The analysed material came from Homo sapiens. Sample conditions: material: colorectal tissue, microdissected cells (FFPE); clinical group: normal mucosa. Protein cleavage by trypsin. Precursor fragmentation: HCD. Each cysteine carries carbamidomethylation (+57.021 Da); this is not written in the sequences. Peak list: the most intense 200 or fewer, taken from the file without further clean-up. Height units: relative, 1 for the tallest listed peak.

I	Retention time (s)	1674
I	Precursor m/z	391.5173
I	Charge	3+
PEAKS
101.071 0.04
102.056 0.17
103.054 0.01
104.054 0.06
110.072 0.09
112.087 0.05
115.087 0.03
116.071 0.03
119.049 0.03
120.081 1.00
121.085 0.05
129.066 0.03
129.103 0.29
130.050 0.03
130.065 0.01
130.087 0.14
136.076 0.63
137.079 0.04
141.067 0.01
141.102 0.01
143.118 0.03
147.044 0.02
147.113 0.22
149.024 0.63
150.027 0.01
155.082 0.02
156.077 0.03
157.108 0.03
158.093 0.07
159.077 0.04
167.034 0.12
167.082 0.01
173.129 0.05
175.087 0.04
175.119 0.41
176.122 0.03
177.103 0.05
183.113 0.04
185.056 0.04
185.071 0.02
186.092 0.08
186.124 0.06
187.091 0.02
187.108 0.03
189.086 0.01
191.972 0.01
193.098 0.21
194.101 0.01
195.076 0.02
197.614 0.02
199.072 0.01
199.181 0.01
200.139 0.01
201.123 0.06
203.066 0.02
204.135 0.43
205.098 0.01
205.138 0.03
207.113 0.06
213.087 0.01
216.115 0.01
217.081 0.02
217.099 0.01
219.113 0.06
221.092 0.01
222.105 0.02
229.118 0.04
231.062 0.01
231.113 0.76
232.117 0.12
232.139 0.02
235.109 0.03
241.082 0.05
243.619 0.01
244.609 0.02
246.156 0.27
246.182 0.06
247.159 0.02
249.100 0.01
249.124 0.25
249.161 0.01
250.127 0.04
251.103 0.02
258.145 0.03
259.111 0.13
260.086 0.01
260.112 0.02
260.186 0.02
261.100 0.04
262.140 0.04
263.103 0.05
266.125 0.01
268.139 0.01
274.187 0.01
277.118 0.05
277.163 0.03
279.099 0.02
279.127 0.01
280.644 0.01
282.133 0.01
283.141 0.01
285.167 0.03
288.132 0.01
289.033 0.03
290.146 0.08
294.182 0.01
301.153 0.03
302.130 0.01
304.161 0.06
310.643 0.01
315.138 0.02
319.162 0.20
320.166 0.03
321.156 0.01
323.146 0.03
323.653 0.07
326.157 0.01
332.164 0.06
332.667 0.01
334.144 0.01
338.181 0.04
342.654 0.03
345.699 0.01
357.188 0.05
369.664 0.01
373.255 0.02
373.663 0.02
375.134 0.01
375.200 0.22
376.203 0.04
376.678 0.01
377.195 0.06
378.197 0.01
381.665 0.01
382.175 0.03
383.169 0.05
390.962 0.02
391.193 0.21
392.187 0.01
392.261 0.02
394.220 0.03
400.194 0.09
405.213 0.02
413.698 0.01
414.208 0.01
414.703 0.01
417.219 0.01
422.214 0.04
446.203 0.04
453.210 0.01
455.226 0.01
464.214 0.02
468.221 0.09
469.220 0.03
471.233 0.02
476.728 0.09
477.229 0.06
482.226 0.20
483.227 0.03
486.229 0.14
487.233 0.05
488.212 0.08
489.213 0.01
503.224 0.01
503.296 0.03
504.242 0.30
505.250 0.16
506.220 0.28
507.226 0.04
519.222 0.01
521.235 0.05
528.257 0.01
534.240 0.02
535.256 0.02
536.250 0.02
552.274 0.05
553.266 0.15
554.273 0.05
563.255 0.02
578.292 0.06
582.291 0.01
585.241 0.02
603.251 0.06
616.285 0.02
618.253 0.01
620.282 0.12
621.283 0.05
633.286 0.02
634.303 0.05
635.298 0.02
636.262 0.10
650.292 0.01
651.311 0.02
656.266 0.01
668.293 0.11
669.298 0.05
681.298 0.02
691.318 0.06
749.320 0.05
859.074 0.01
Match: GYRQDAYDGK
Certainty: almost certain, 99%
Modifications: none | Chemical formula: C50H73N15O18 | Monoisotopic mass: 1171.5258 Da | Mass error: +3.6 ppm | Matched intensity: 29% | Protein: HLA class I histocompatibility antigen, A alpha chain (HLA-A, P04439) | Precursor neutral mass: 1171.530 Da
What each peak is: 101.071 -> Q immonium; 112.087 -> R-NH3 immonium; 129.103 -> y1-H2O; 130.087 -> y1-NH3; 136.076 -> Y immonium; 137.079 -> Y immonium+i; 147.113 -> y1; 186.124 -> y2-H2O; 187.108 -> y2-NH3; 193.098 -> a2; 194.101 -> a2+i; 204.135 -> y2; 205.138 -> y2+i; 221.092 -> b2; 301.153 -> y3-H2O; 310.643 -> b5^2; 319.162 -> y3; 320.166 -> y3+i; 377.195 -> b3; 378.197 -> b3+i; 400.194 -> int(RQD); 464.214 -> y4-H2O; 468.221 -> y8-NH3^2; 471.233 -> int(RQDA); 476.728 -> y8^2; 477.229 -> y8^2+i; 482.226 -> y4; 483.227 -> y4+i; 535.256 -> y5-H2O; 553.266 -> y5; 554.273 -> y5+i; 563.255 -> int(YRQD); 603.251 -> b5-NH3; 620.282 -> b5; 621.283 -> b5+i; 668.293 -> y6; 669.298 -> y6+i; 691.318 -> b6